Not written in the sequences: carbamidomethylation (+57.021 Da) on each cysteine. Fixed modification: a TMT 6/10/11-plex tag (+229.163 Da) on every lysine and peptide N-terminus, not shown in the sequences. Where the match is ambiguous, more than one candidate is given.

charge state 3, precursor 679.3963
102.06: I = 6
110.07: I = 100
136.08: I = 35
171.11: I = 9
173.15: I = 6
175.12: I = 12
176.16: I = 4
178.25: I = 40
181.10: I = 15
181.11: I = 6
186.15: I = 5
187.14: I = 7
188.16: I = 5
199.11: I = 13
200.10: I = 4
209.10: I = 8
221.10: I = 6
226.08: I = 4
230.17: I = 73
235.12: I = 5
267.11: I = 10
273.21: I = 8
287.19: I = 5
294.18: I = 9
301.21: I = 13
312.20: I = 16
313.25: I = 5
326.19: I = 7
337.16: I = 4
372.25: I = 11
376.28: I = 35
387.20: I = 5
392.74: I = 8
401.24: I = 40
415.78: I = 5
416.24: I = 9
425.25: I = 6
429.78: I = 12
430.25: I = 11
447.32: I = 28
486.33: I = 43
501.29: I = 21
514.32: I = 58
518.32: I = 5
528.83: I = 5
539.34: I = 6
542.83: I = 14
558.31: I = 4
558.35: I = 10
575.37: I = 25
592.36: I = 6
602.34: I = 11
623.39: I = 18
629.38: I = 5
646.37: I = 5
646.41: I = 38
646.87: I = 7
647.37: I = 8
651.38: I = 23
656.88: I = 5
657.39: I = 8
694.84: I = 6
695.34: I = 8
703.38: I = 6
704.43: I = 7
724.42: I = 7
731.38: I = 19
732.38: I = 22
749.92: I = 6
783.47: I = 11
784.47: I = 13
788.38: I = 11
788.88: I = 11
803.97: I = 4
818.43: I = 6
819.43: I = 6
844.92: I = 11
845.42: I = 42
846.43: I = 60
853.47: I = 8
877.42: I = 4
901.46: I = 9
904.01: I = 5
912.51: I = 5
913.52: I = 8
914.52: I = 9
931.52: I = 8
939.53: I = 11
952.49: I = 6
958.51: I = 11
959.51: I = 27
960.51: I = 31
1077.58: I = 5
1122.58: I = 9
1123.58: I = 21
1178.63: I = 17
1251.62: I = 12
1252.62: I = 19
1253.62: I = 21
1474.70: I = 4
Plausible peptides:
- AEAKPEVEANYK	90%
Elemental formula: C83[13C]12H153N18[15N]3O27 | Calculated monoisotopic mass: 2035.1558 Da | Precursor mass error: +5.5 ppm | Intensity explained: 20% | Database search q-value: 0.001 | Species: Desulfitobacterium hafniense | Peptide ends: one end was not made by the enzyme | Residues the ladder does not order: P5-E6, A9-N10
Fragment annotation: [(230.17, "intact tag"), (136.08, "immonium Y"), (376.28, "y1"), (501.29, "b3"), (1178.63, "y8"), (542.83, "b6²⁺"), (301.21, "b1"), (429.78, "b4²⁺"), (430.25, "b2"), (273.21, "a1"), (853.47, "y5"), (657.39, "b8²⁺ M+1"), (724.42, "y4"), (539.34, "y2"), (102.06, "immonium E"), (592.36, "b7²⁺"), (656.88, "b8²⁺"), (803.97, "y10²⁺")]

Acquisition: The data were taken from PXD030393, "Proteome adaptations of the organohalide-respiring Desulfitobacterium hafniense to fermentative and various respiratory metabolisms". Biological source: Desulfitobacterium hafniense DCB-2. Sample details: strain: DCB-2; material: cells; extract: OFF-Gel peptide fraction; fraction: 03. The digest was prepared with trypsin. Instrument: Orbitrap Fusion Lumos (fragmentation by HCD).